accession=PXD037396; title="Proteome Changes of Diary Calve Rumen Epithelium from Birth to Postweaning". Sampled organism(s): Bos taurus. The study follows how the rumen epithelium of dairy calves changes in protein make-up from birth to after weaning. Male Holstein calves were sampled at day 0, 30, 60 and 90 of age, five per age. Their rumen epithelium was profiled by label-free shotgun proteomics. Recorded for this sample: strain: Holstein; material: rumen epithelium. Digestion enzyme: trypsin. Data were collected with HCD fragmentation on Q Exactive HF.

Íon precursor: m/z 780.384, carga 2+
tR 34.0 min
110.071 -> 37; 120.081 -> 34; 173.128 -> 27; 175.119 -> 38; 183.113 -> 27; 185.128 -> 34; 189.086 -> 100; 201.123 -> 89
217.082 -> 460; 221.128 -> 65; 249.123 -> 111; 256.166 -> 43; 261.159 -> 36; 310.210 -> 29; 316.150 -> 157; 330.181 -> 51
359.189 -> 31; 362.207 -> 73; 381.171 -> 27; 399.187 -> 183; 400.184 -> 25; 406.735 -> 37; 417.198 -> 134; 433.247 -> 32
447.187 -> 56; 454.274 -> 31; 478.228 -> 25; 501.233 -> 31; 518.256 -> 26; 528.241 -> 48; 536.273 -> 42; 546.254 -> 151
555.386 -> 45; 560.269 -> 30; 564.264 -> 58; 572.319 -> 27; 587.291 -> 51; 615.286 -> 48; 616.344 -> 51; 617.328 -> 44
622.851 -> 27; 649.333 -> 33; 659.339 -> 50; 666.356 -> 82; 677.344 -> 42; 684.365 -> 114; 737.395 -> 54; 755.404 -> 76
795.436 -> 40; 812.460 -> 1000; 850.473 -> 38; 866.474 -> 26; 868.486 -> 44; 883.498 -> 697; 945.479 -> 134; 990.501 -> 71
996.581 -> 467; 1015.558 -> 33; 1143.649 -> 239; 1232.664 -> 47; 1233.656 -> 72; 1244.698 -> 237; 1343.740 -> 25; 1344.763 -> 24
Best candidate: [Gln->pyro-Glu]-QPTPAHPVMADLSGR (confidence 0.60) or other (confidence 0.40)
Neutral mass: 1558.753 Da
Identified fragments:
mz,ion
175.119,y1
945.479,y9
478.228,b5
615.286,b6
587.291,a6
110.071,immonium H
Likely also present: SEVTFLAPVTRPDK (2+), giving b2 217.082, b3 316.150, b4 417.198, b5 564.264, y5 616.344, y7 812.460, y8 883.498, y9 996.581, y10 1143.649, y11 1244.698